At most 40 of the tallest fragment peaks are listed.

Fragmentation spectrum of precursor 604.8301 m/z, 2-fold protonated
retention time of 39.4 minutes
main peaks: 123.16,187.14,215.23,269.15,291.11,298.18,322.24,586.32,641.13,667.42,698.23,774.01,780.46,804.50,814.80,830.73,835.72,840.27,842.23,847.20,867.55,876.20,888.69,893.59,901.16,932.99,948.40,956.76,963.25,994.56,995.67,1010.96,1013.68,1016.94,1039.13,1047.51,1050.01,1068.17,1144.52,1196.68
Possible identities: {"TITLLETDFR": "99%"}
PTMs: none; Explained intensity: 45%; Protein match: Small ribosomal subunit protein bS6 (rpsF, P57627); Position in protein: 70-79; Measured neutral mass: 1207.646 Da
Fragment annotation: 187.14 a2; 215.23 b2; 298.18 b3-H2O; 322.24 y2; 667.42 y5; 780.46 y6; 893.59 y7; 994.56 y8; 995.67 y8 isotope

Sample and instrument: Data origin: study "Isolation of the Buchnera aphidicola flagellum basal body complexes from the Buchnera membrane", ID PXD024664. Biological source: Buchnera aphidicola str. APS (Acyrthosiphon pisum). Digestion of the proteins employed trypsin. Data were collected on Orbitrap Fusion. The fragment scans are low resolution (about ±0.5 m/z).